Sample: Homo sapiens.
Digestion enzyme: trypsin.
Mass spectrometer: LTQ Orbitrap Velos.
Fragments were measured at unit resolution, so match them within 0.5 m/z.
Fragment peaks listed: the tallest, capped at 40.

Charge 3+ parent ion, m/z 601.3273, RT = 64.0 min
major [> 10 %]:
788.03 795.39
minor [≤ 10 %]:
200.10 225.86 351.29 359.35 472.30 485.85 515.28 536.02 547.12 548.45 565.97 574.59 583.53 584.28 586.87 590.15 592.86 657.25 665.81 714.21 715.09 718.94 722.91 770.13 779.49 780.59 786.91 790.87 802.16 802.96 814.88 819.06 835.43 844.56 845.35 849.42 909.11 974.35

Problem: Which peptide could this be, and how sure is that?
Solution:
  NIFDQRAIENELLAR - almost certain, 99%

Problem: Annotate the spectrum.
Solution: a2+ 200.10; y3+ 359.35; y4+ 472.30; b11++ 665.81; y13++ 788.03; y14++ or y7+ 844.56

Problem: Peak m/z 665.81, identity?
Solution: Ion b11++ is the peak at m/z 665.81: the first 11 residues (NIFDQRAIENE), charge 2+.

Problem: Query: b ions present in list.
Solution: b11.

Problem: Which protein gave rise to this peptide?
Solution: Glutathione synthetase (GSS, P48637), residues 216 to 230.